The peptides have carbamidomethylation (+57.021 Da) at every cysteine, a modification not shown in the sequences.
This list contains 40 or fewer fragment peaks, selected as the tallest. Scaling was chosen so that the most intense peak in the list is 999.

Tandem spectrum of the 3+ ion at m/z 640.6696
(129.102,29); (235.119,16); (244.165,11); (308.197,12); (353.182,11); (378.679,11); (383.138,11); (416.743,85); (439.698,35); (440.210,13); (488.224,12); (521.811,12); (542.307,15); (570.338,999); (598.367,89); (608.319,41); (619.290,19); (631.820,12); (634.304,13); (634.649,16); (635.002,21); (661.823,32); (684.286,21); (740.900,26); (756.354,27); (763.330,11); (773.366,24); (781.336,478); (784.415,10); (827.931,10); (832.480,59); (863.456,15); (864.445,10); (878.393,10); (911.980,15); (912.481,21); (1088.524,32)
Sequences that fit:
- PPASSPEDPPLPHPKTPR, probability 0.99
Modifications: none; Calculated monoisotopic mass: 1918.9901 Da; Share of listed intensity explained: 89%; Cleavages seen: 9 of 17; Neutral mass: 1918.987 Da; Order not fixed by the main ion series: P6-D8, P10-L11, P12-H13, P14-R18
Peaks accounted for: {"y5": 598.367, "y7": 832.480, "y7++": 416.743, "y9++": 521.811, "y10++": 570.338, "y13++": 740.900, "y14++": 784.415, "y15++": 827.931, "y16++": 863.456, "y17++": 911.980, "y17+++": 608.319, "b4": 353.182, "b5": 440.210, "b8": 781.336, "b9": 878.393, "b11": 1088.524, "b13++": 661.823, "b8-H2O": 763.330, "b17-H2O++": 864.445, "p-NH3+++": 635.002, "internal PH": 235.119, "internal PPL": 308.197, "internal PPLPH": 542.307, "y17++ iso1": 912.481}

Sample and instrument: Conditions of this sample: run type: standard. Peptide fragmentation: HCD. Origin: chemical peptide synthesis.